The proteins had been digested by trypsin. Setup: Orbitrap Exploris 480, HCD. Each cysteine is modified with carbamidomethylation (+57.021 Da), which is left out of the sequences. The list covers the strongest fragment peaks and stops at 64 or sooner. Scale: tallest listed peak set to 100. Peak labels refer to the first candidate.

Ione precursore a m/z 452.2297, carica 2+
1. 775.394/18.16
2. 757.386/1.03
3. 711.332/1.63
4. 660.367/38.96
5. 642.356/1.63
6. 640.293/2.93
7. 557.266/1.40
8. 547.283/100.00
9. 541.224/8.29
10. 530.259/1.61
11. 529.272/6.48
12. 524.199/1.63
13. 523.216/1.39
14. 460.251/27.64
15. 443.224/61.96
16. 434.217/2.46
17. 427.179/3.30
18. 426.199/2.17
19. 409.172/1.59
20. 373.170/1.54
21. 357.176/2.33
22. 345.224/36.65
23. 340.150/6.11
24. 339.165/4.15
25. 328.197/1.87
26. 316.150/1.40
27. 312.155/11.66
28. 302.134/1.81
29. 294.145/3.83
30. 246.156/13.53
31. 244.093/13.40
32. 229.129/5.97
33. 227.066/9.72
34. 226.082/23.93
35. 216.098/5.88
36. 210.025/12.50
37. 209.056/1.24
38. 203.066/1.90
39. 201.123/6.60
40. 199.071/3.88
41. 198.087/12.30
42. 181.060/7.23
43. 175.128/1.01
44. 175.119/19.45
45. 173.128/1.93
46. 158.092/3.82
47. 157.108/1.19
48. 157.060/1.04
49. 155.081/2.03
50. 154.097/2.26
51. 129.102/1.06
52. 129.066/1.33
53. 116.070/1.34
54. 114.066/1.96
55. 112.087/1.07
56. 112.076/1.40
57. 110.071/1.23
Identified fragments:
| m/z | ion |
|---|---|
| 547.283 | y5 |
| 443.224 | p-H2O++ |
| 660.367 | y6 |
| 345.224 | y3 |
| 460.251 | y4 |
| 226.082 | b2-H2O |
| 175.119 | y1 |
| 775.394 | y7 |
| 246.156 | y2 |
| 244.093 | b2 |
| 227.066 | b2-NH3 |
| 541.224 | b5-H2O |
| 201.123 | int(IS) |
| 529.272 | y5-H2O |
| 340.150 | b3-NH3 |
| 229.129 | y2-NH3 |
| 216.098 | a2 |
| 339.165 | b3-H2O |
| 158.092 | y1-NH3 |
| 427.179 | b4-NH3 |
| 640.293 | b6-H2O |
| 357.176 | b3 |
| 426.199 | b4-H2O |
| 173.128 | int(IS-CO) |
| 203.066 | int(SD) |
| 328.197 | y3-NH3 |
| 302.134 | int(SDV) |
| 642.356 | y6-H2O |
| 711.332 | b7-H2O |
| 530.259 | y5-NH3 |
| 373.170 | int(SDVA) |
| 316.150 | int(DIS) |
| 157.108 | y1-H2O |
| 112.087 | imm(R-NH3) |
| 757.386 | y7-H2O |
Proposed peptide: QDISDVAR
Conf.: very high, 99%
Mods: none
Calculated mass: 902.4458 Da
Share of listed intensity explained: 85%
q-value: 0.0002
Protein's organism: Glycine max
Measured neutral mass: 902.445 Da